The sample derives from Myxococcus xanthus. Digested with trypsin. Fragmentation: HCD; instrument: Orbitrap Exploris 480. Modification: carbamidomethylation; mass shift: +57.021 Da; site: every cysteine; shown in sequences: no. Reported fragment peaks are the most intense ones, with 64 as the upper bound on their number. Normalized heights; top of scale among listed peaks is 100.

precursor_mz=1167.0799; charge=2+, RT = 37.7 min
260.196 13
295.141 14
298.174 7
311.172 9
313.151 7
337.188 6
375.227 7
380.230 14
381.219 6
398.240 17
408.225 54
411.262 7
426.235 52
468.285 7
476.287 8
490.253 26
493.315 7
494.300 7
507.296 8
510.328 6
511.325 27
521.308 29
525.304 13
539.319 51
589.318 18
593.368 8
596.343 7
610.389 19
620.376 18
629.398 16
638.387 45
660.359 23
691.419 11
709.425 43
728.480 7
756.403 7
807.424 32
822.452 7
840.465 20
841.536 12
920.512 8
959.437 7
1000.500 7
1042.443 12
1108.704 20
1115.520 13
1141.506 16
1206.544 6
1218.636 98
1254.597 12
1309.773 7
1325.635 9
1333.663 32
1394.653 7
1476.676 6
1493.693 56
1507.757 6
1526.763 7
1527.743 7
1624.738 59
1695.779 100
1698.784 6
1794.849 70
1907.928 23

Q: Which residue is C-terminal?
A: K, that is, lysine.

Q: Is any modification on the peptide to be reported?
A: No, there is none to report.

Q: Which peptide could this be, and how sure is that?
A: AGPSLIVAMCDPSNIFAVDDLK, probability 0.99

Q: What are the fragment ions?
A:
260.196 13 y2
295.141 14 b4-H2O
298.174 7 internal PSL
311.172 9 unassigned
313.151 7 b4
337.188 6 unassigned
375.227 7 y3
380.230 14 unassigned
381.219 6 unassigned
398.240 17 a5
408.225 54 b5-H2O
411.262 7 internal PSLI
426.235 52 b5
468.285 7 unassigned
476.287 8 unassigned
490.253 26 y4
493.315 7 unassigned
494.300 7 unassigned
507.296 8 unassigned
510.328 6 internal PSLIV
511.325 27 a6
521.308 29 b6-H2O
525.304 13 unassigned
539.319 51 b6
589.318 18 y5
593.368 8 unassigned
596.343 7 unassigned
610.389 19 a7
620.376 18 b7-H2O
629.398 16 unassigned
638.387 45 b7
660.359 23 y6
691.419 11 b8-H2O
709.425 43 b8
728.480 7 unassigned
756.403 7 unassigned
807.424 32 y7
822.452 7 b9-H2O
840.465 20 b9
841.536 12 unassigned
920.512 8 y8
959.437 7 unassigned
1000.500 7 b10
1042.443 12 unassigned
1108.704 20 unassigned
1115.520 13 b11
1141.506 16 unassigned
1206.544 6 unassigned
1218.636 98 y11
1254.597 12 unassigned
1309.773 7 unassigned
1325.635 9 unassigned
1333.663 32 y12
1394.653 7 unassigned
1476.676 6 y13-NH3
1493.693 56 y13
1507.757 6 unassigned
1526.763 7 unassigned
1527.743 7 unassigned
1624.738 59 y14
1695.779 100 y15
1698.784 6 unassigned
1794.849 70 y16
1907.928 23 y17

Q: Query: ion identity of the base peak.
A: m/z: 1695.779 | Ion: y15 | Description: the last 15 residues (AMCDPSNIFAVDDLK), charge 1+

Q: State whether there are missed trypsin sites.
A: None present.

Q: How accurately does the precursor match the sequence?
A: A theoretical m/z of 1167.0794 puts the error at +0.4 ppm.